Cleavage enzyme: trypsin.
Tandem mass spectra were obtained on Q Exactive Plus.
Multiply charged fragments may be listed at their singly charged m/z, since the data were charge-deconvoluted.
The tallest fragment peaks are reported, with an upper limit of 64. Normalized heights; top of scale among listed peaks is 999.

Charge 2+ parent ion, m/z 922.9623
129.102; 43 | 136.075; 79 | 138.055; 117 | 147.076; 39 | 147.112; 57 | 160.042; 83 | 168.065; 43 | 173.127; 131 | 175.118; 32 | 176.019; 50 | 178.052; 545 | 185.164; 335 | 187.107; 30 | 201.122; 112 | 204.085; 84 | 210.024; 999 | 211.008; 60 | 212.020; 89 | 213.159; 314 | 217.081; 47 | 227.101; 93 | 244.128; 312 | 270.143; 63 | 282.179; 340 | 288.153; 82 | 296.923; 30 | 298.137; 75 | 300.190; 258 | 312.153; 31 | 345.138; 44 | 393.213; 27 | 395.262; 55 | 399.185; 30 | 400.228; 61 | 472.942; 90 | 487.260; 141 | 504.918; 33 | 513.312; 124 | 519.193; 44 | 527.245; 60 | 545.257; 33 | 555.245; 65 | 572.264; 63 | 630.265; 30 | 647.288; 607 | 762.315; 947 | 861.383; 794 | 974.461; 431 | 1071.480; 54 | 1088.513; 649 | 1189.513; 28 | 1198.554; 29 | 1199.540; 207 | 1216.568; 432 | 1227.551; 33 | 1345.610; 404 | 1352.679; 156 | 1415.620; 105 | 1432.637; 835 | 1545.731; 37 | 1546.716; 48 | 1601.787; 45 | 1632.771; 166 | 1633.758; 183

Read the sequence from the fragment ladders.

Neutral mass 1843.910 Da (precursor m/z 922.9623, 2+).

Starting from water plus a proton (19.018), the y series reads from the C-terminus:
y1 147.076: +128.058 = Q
y2 244.128: +97.052 = P
y3 400.228: +156.100 = R
y4 487.260: +87.032 = S
y5 647.288: +160.028 = C(+57.02)
y6 762.315: +115.027 = D
y7 861.383: +99.068 = V
y8 974.461: +113.078 = L/I
y9 1088.513: +114.052 = N
y10 1216.568: +128.055 = Q
y11 1345.610: +129.042 = E
y12 1432.637: +87.027 = S
y13 1545.731: +113.094 = L/I
From the last y ion to the whole peptide (MH+): 299.19 = a gap, not read here

b ladder, starting at 1.007 for a proton, read from the N-terminus:
b2 213.159: +212.152 = maybe L/I + V; order not shown
b3 300.190: +87.031 = S
b? 1601.787: +1301.597 = a gap, not read here
Interval from the last b ion to the full peptide (MH+ less H2O): 225.12 = maybe P + Q; order not shown

That gives <gap 212.152>SLSEQNLVDC[Carbamidomethyl]SRPQ; these steps do not settle the rest. I and L are not distinguished.

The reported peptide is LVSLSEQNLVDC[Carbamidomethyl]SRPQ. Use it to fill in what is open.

LV accounts for the 212.152 gap (calc. 212.152).
Its calculated mass is 1843.910 Da, and the precursor gives 1843.910.

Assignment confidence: 0.99
Matched peaks: 762.315: y6, 1432.637: y12, 861.383: y7, 1088.513: y9, 647.288: y5, 1216.568: y10, 974.461: y8, 1345.610: y11, 282.179: b3-H2O, 185.164: a2, 213.159: b2, 244.128: y2, 300.190: b3, 1199.540: y10-NH3, 487.260: y4, 173.127: int(SL-CO), 201.122: int(SL), 1415.620: y12-NH3, 227.101: y2-NH3, 288.153: int(SLS), 270.143: int(SLS-H2O), 400.228: y3, 395.262: b4-H2O, 1071.480: y9-NH3, 217.081: int(SE), 1601.787: b14, 345.138: int(SEQ), 519.193: int(DC[Carbamidomethyl]SR), 147.076: y1, 1545.731: y13, 630.265: y5-NH3, 187.107: int(VS), 1198.554: y10-H2O